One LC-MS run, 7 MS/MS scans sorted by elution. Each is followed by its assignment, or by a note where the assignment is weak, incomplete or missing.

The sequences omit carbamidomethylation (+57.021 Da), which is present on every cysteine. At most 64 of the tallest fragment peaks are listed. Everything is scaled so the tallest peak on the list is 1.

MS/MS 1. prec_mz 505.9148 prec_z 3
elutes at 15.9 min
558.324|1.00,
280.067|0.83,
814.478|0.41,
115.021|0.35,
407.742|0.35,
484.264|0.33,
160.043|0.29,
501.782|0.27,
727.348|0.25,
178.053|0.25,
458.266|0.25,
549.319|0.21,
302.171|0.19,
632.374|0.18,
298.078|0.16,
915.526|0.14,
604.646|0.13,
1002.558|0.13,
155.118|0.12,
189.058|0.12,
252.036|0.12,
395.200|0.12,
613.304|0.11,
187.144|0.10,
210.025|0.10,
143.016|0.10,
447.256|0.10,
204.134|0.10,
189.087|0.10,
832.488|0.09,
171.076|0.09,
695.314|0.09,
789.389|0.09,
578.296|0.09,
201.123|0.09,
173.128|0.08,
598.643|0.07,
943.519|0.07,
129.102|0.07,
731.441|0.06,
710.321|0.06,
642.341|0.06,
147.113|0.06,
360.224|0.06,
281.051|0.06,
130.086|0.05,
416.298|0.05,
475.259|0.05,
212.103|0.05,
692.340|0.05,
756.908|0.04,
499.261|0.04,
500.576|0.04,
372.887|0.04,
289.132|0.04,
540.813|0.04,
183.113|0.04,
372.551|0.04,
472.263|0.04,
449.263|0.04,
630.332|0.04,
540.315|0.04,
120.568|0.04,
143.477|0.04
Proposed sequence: not identified
Precursor neutral mass: 1514.723 Da

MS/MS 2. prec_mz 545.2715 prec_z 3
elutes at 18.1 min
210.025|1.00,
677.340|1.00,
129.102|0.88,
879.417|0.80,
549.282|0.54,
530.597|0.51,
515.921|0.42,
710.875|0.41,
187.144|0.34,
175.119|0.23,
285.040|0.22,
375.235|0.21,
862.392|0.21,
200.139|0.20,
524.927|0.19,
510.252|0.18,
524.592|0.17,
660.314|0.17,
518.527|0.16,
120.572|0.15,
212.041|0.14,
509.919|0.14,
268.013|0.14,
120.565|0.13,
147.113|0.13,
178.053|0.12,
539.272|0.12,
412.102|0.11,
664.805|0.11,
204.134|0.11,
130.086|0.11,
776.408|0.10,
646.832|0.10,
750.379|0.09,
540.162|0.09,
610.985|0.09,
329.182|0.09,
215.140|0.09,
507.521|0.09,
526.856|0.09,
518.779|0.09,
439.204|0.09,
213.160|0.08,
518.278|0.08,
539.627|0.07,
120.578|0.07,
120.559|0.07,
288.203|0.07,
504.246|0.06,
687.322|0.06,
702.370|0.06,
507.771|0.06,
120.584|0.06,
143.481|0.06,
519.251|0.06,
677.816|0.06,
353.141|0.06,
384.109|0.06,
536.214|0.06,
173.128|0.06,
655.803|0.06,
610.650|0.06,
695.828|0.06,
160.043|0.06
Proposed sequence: AKEIAEKYNDTVTK with an aluminium ion in place of three protons (+23.958 Da); the site is not settled - 40%; or something unlisted - 60%
Precursor neutral mass: 1632.793 Da
Ions assigned:
210.025|1.00 "n/a",
677.340|1.00 "y6",
129.102|0.88 "y1-H2O",
879.417|0.80 "n/a",
549.282|0.54 "y9 2+",
530.597|0.51 "n/a",
515.921|0.42 "n/a",
710.875|0.41 "n/a",
187.144|0.34 "n/a",
175.119|0.23 "n/a",
285.040|0.22 "n/a",
375.235|0.21 "n/a",
862.392|0.21 "n/a",
200.139|0.20 "b2",
524.927|0.19 "n/a",
510.252|0.18 "n/a",
524.592|0.17 "n/a",
660.314|0.17 "y6-NH3",
518.527|0.16 "n/a",
120.572|0.15 "n/a",
212.041|0.14 "n/a",
509.919|0.14 "n/a",
268.013|0.14 "n/a",
120.565|0.13 "n/a",
147.113|0.13 "y1",
178.053|0.12 "n/a",
539.272|0.12 "prec-H2O 3+",
412.102|0.11 "n/a",
664.805|0.11 "n/a",
204.134|0.11 "n/a",
130.086|0.11 "y1-NH3",
776.408|0.10 "n/a",
646.832|0.10 "n/a",
750.379|0.09 "n/a",
540.162|0.09 "n/a",
610.985|0.09 "n/a",
329.182|0.09 "internal AEK",
215.140|0.09 "n/a",
507.521|0.09 "n/a",
526.856|0.09 "n/a",
518.779|0.09 "n/a",
439.204|0.09 "n/a",
213.160|0.08 "n/a",
518.278|0.08 "n/a",
539.627|0.07 "n/a",
120.578|0.07 "n/a",
120.559|0.07 "n/a",
288.203|0.07 "n/a",
504.246|0.06 "n/a",
687.322|0.06 "n/a",
702.370|0.06 "n/a",
507.771|0.06 "n/a",
120.584|0.06 "n/a",
143.481|0.06 "n/a",
519.251|0.06 "b5-H2O",
677.816|0.06 "n/a",
353.141|0.06 "b3",
384.109|0.06 "n/a",
536.214|0.06 "n/a",
173.128|0.06 "n/a",
655.803|0.06 "n/a",
610.650|0.06 "n/a",
695.828|0.06 "n/a",
160.043|0.06 "n/a"

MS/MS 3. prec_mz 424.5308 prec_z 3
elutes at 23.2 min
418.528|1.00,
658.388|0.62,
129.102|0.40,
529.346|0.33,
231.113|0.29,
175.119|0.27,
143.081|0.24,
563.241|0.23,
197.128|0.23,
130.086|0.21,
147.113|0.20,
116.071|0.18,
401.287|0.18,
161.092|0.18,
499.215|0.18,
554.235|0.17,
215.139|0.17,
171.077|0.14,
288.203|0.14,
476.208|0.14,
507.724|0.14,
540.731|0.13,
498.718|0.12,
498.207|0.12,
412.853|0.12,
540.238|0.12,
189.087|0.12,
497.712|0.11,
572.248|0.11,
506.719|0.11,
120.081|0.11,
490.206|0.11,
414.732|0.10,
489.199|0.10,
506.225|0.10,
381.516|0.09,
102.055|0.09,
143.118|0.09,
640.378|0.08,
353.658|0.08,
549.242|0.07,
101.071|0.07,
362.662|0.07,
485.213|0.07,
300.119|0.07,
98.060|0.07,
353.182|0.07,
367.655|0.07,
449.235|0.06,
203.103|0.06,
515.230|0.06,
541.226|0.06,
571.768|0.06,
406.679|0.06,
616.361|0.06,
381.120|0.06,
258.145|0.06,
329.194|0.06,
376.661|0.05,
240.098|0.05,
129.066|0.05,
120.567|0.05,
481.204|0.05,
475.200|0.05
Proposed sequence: ELQLTEASSQK + a calcium ion in place of two protons (+37.947 Da) (site open) - 40%; or something unlisted - 60%
Precursor neutral mass: 1270.571 Da
Ions assigned:
418.528|1.00 "prec-H2O 3+",
658.388|0.62 "n/a",
129.102|0.40 "y1-H2O",
529.346|0.33 "n/a",
231.113|0.29 "n/a",
175.119|0.27 "n/a",
143.081|0.24 "n/a",
563.241|0.23 "n/a",
197.128|0.23 "n/a",
130.086|0.21 "y1-NH3",
147.113|0.20 "y1",
116.071|0.18 "n/a",
401.287|0.18 "n/a",
161.092|0.18 "n/a",
499.215|0.18 "n/a",
554.235|0.17 "n/a",
215.139|0.17 "a2",
171.077|0.14 "n/a",
288.203|0.14 "n/a",
476.208|0.14 "n/a",
507.724|0.14 "n/a",
540.731|0.13 "n/a",
498.718|0.12 "n/a",
498.207|0.12 "n/a",
412.853|0.12 "n/a",
540.238|0.12 "n/a",
189.087|0.12 "n/a",
497.712|0.11 "n/a",
572.248|0.11 "n/a",
506.719|0.11 "y9-NH3 2+",
120.081|0.11 "n/a",
490.206|0.11 "n/a",
414.732|0.10 "n/a",
489.199|0.10 "n/a",
506.225|0.10 "y9-H2O 2+",
381.516|0.09 "y10 3+",
102.055|0.09 "a1",
143.118|0.09 "n/a",
640.378|0.08 "n/a",
353.658|0.08 "n/a",
549.242|0.07 "n/a",
101.071|0.07 "imm. Q",
362.662|0.07 "n/a",
485.213|0.07 "n/a",
300.119|0.07 "n/a",
98.060|0.07 "n/a",
353.182|0.07 "b3-H2O",
367.655|0.07 "n/a",
449.235|0.06 "y4",
203.103|0.06 "n/a",
515.230|0.06 "y9 2+",
541.226|0.06 "n/a",
571.768|0.06 "y10 2+",
406.679|0.06 "n/a",
616.361|0.06 "n/a",
381.120|0.06 "n/a",
258.145|0.06 "y2-NH3",
329.194|0.06 "n/a",
376.661|0.05 "n/a",
240.098|0.05 "n/a",
129.066|0.05 "n/a",
120.567|0.05 "n/a",
481.204|0.05 "n/a",
475.200|0.05 "n/a"

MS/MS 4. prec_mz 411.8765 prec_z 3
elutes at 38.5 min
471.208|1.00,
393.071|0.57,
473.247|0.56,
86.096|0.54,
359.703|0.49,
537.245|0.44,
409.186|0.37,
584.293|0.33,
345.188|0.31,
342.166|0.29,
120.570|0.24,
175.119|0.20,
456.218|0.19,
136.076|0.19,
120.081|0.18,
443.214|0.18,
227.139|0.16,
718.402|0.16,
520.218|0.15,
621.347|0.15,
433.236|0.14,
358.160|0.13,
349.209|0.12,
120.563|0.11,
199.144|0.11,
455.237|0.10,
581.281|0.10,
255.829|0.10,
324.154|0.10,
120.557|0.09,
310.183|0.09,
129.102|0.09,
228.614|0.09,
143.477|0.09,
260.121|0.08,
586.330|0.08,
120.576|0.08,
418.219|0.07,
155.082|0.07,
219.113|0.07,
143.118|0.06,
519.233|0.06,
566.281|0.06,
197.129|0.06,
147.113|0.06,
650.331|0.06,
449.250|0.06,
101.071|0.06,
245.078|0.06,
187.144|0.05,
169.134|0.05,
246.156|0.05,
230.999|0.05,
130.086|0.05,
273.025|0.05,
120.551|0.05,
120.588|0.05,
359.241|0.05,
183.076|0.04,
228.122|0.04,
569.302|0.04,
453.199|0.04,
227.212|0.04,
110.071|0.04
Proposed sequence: [Delta:H(2)C(2)]-LSDELLQSM[Oxidation]R - 80%; or something unlisted - 20%
Precursor neutral mass: 1232.608 Da
Ions assigned:
471.208|1.00 "b4",
393.071|0.57 "n/a",
473.247|0.56 "y4-CH4SO",
86.096|0.54 "imm. L/I",
359.703|0.49 "n/a",
537.245|0.44 "y4",
409.186|0.37 "y3",
584.293|0.33 "b5",
345.188|0.31 "y3-CH4SO",
342.166|0.29 "b3",
120.570|0.24 "n/a",
175.119|0.20 "y1",
456.218|0.19 "n/a",
136.076|0.19 "n/a",
120.081|0.18 "n/a",
443.214|0.18 "a4",
227.139|0.16 "b2",
718.402|0.16 "n/a",
520.218|0.15 "y4-NH3",
621.347|0.15 "n/a",
433.236|0.14 "n/a",
358.160|0.13 "internal DEL",
349.209|0.12 "n/a",
120.563|0.11 "n/a",
199.144|0.11 "a2",
455.237|0.10 "n/a",
581.281|0.10 "n/a",
255.829|0.10 "n/a",
324.154|0.10 "b3-H2O",
120.557|0.09 "n/a",
310.183|0.09 "n/a",
129.102|0.09 "n/a",
228.614|0.09 "n/a",
143.477|0.09 "n/a",
260.121|0.08 "y4-H2O 2+",
586.330|0.08 "y5-CH4SO",
120.576|0.08 "n/a",
418.219|0.07 "n/a",
155.082|0.07 "n/a",
219.113|0.07 "n/a",
143.118|0.06 "n/a",
519.233|0.06 "y4-H2O",
566.281|0.06 "b5-H2O",
197.129|0.06 "n/a",
147.113|0.06 "n/a",
650.331|0.06 "y5",
449.250|0.06 "n/a",
101.071|0.06 "imm. Q",
245.078|0.06 "internal DE",
187.144|0.05 "n/a",
169.134|0.05 "n/a",
246.156|0.05 "n/a",
230.999|0.05 "n/a",
130.086|0.05 "n/a",
273.025|0.05 "n/a",
120.551|0.05 "n/a",
120.588|0.05 "n/a",
359.241|0.05 "n/a",
183.076|0.04 "n/a",
228.122|0.04 "n/a",
569.302|0.04 "n/a",
453.199|0.04 "b4-H2O",
227.212|0.04 "n/a",
110.071|0.04 "n/a"

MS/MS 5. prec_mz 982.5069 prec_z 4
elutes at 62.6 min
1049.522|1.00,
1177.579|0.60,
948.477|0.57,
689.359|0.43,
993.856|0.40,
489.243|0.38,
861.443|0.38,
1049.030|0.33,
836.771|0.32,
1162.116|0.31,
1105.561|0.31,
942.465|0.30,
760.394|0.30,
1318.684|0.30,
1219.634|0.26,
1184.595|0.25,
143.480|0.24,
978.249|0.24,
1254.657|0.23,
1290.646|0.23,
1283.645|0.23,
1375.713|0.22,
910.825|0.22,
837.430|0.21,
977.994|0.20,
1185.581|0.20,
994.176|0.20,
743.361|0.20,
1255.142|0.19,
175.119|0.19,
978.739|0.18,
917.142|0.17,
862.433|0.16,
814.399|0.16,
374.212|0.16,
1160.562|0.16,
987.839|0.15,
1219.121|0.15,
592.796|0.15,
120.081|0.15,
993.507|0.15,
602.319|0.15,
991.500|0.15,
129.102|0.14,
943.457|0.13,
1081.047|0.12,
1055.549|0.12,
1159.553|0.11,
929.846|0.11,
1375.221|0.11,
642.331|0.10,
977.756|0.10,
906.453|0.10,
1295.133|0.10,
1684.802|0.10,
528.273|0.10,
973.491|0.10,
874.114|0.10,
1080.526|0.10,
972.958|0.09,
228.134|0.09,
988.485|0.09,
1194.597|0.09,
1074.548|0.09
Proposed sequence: RSEADALAQLEVGEDVKGIDIINAQLQTSTASIDAQR selected as M+1 - 85%; or something unlisted - 15%
Calculated monoisotopic mass: 3925.0029 Da | Explained intensity: 71% | Backbone bonds with an ion: 24 of 36 | Organism: Caenorhabditis elegans | Precursor neutral mass: 3925.998 Da (M+1 peak)
Ions assigned:
1049.522|1.00 "y10",
1177.579|0.60 "y11",
948.477|0.57 "y9",
689.359|0.43 "y6",
993.856|0.40 "n/a",
489.243|0.38 "y4",
861.443|0.38 "y8",
1049.030|0.33 "b20 2+",
836.771|0.32 "b24 3+",
1162.116|0.31 "b22 2+",
1105.561|0.31 "b21 2+",
942.465|0.30 "b9",
760.394|0.30 "y7",
1318.684|0.30 "b25 2+",
1219.634|0.26 "n/a",
1184.595|0.25 "b11",
143.480|0.24 "n/a",
978.249|0.24 "prec-NH3 4+ 13C",
1254.657|0.23 "b24 2+",
1290.646|0.23 "y12",
1283.645|0.23 "b12",
1375.713|0.22 "b26 2+ 13C",
910.825|0.22 "n/a",
837.430|0.21 "n/a",
977.994|0.20 "prec-NH3 4+",
1185.581|0.20 "n/a",
994.176|0.20 "n/a",
743.361|0.20 "b7",
1255.142|0.19 "n/a",
175.119|0.19 "y1",
978.739|0.18 "n/a",
917.142|0.17 "b26 3+",
862.433|0.16 "n/a",
814.399|0.16 "b8",
374.212|0.16 "y3",
1160.562|0.16 "y11-NH3",
987.839|0.15 "n/a",
1219.121|0.15 "b23 2+",
592.796|0.15 "b11 2+",
120.081|0.15 "n/a",
993.507|0.15 "b28 3+",
602.319|0.15 "y5",
991.500|0.15 "b19 2+",
129.102|0.14 "n/a",
943.457|0.13 "n/a",
1081.047|0.12 "n/a",
1055.549|0.12 "b10",
1159.553|0.11 "y11-H2O",
929.846|0.11 "n/a",
1375.221|0.11 "b26 2+",
642.331|0.10 "b12 2+",
977.756|0.10 "prec-H2O 4+",
906.453|0.10 "b17 2+",
1295.133|0.10 "n/a",
1684.802|0.10 "n/a",
528.273|0.10 "b10 2+",
973.491|0.10 "n/a",
874.114|0.10 "n/a",
1080.526|0.10 "n/a",
972.958|0.09 "n/a",
228.134|0.09 "internal IN",
988.485|0.09 "n/a",
1194.597|0.09 "n/a",
1074.548|0.09 "n/a"

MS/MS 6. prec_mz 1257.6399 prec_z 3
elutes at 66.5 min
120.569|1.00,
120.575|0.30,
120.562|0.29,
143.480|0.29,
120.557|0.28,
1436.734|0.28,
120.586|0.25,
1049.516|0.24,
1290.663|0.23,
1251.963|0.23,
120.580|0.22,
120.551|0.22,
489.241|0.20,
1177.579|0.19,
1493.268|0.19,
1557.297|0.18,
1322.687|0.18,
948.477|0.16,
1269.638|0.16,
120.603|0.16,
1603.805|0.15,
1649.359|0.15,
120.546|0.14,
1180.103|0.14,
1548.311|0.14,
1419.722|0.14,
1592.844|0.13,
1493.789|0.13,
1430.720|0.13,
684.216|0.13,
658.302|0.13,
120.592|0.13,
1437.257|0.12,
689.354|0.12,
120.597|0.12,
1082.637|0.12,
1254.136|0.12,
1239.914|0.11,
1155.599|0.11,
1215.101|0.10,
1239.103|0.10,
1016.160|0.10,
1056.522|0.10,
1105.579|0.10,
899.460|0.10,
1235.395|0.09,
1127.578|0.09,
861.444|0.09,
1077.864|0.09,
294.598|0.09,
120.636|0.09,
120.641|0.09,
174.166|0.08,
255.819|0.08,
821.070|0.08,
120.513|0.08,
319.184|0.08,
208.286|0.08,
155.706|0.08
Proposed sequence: SEADALAQLEVGEDVKGIDIINAQ[Deamidated]LQTSTASIDAQR - 30%; or SEADALAQLEVGEDVKGIDIIN[Deamidated]AQLQTSTASIDAQR - 30%; or something unlisted - 40%
Positional isomers that this scan does not fully resolve.
Precursor neutral mass: 3769.898 Da
Ions assigned for the leading candidate:
120.569|1.00 "n/a",
120.575|0.30 "n/a",
120.562|0.29 "n/a",
143.480|0.29 "n/a",
120.557|0.28 "n/a",
1436.734|0.28 "y27 2+",
120.586|0.25 "n/a",
1049.516|0.24 "y10",
1290.663|0.23 "y12",
1251.963|0.23 "prec-NH3 3+",
120.580|0.22 "n/a",
120.551|0.22 "n/a",
489.241|0.20 "y4",
1177.579|0.19 "y11",
1493.268|0.19 "y28 2+",
1557.297|0.18 "y29 2+",
1322.687|0.18 "y25 2+",
948.477|0.16 "y9",
1269.638|0.16 "n/a",
120.603|0.16 "n/a",
1603.805|0.15 "n/a",
1649.359|0.15 "y31 2+",
120.546|0.14 "n/a",
1180.103|0.14 "n/a",
1548.311|0.14 "y29-H2O 2+",
1419.722|0.14 "y13",
1592.844|0.13 "y30 2+",
1493.789|0.13 "n/a",
1430.720|0.13 "n/a",
684.216|0.13 "n/a",
658.302|0.13 "b7",
120.592|0.13 "n/a",
1437.257|0.12 "n/a",
689.354|0.12 "y6",
120.597|0.12 "n/a",
1082.637|0.12 "n/a",
1254.136|0.12 "n/a",
1239.914|0.11 "n/a",
1155.599|0.11 "n/a",
1215.101|0.10 "n/a",
1239.103|0.10 "n/a",
1016.160|0.10 "n/a",
1056.522|0.10 "n/a",
1105.579|0.10 "n/a",
899.460|0.10 "b9",
1235.395|0.09 "n/a",
1127.578|0.09 "b11",
861.444|0.09 "y8",
1077.864|0.09 "n/a",
294.598|0.09 "n/a",
120.636|0.09 "n/a",
120.641|0.09 "n/a",
174.166|0.08 "n/a",
255.819|0.08 "n/a",
821.070|0.08 "n/a",
120.513|0.08 "n/a",
319.184|0.08 "n/a",
208.286|0.08 "n/a",
155.706|0.08 "n/a"

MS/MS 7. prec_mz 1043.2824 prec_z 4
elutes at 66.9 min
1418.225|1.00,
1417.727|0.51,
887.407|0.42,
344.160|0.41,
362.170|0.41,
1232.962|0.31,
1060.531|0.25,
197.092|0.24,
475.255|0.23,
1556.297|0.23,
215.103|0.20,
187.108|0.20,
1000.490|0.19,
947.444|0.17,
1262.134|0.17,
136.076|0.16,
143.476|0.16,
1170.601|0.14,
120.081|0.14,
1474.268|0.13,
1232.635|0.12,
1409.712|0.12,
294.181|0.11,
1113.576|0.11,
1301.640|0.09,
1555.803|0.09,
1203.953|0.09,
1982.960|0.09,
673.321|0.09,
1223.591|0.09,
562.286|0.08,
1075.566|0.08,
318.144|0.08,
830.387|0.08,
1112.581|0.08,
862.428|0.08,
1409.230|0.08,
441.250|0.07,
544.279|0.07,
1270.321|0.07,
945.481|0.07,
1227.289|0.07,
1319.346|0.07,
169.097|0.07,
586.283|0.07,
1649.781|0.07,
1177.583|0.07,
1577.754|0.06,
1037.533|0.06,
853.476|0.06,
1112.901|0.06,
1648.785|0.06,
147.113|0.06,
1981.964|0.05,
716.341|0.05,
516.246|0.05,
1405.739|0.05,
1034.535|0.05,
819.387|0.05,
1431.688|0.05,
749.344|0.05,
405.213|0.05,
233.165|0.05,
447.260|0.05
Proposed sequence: [Delta:H(2)C(2)]-STFLSEQQLYLPTLGIENKPHVAFEMGLLGNSGMFFK - 90%
Calculated monoisotopic mass: 4169.1006 Da | Explained intensity: 83% | Backbone bonds with an ion: 23 of 36 | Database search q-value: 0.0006 | Organism: Caenorhabditis elegans | Precursor neutral mass: 4169.100 Da
Ions assigned:
1418.225|1.00 "y26 2+ 13C",
1417.727|0.51 "y26 2+",
887.407|0.42 "y8",
344.160|0.41 "b3-H2O",
362.170|0.41 "b3",
1232.962|0.31 "y33 3+ 13C",
1060.531|0.25 "b9",
197.092|0.24 "b2-H2O",
475.255|0.23 "b4",
1556.297|0.23 "y28 2+ 13C",
215.103|0.20 "b2",
187.108|0.20 "a2",
1000.490|0.19 "y9",
947.444|0.17 "b8",
1262.134|0.17 "y23 2+",
136.076|0.16 "imm. Y",
143.476|0.16 "n/a",
1170.601|0.14 "y11",
120.081|0.14 "imm. F",
1474.268|0.13 "y27 2+",
1232.635|0.12 "y33 3+",
1409.712|0.12 "n/a",
294.181|0.11 "y2",
1113.576|0.11 "y10",
1301.640|0.09 "y12",
1555.803|0.09 "y28 2+",
1203.953|0.09 "n/a",
1982.960|0.09 "y18 13C",
673.321|0.09 "b6-H2O",
1223.591|0.09 "b10",
562.286|0.08 "b5",
1075.566|0.08 "n/a",
318.144|0.08 "n/a",
830.387|0.08 "y7",
1112.581|0.08 "n/a",
862.428|0.08 "n/a",
1409.230|0.08 "n/a",
441.250|0.07 "y3",
544.279|0.07 "b5-H2O",
1270.321|0.07 "y34 3+",
945.481|0.07 "y26 3+",
1227.289|0.07 "n/a",
1319.346|0.07 "y35 3+",
169.097|0.07 "n/a",
586.283|0.07 "n/a",
1649.781|0.07 "y15 13C",
1177.583|0.07 "n/a",
1577.754|0.06 "y14",
1037.533|0.06 "y28 3+",
853.476|0.06 "n/a",
1112.901|0.06 "n/a",
1648.785|0.06 "y15",
147.113|0.06 "y1",
1981.964|0.05 "y18",
716.341|0.05 "y6",
516.246|0.05 "n/a",
1405.739|0.05 "n/a",
1034.535|0.05 "n/a",
819.387|0.05 "b7",
1431.688|0.05 "n/a",
749.344|0.05 "n/a",
405.213|0.05 "internal QLY",
233.165|0.05 "n/a",
447.260|0.05 "a4"

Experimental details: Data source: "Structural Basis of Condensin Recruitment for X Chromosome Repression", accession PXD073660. Sample organism: Caenorhabditis elegans. Sample conditions: treatment: BS3 cross-linking; dose: 0.5 mM BS3; extract: in-gel trypsin digest of cross-linked bands. The protease used was trypsin. The mass spectrometer used for acquisition was Orbitrap Ascend.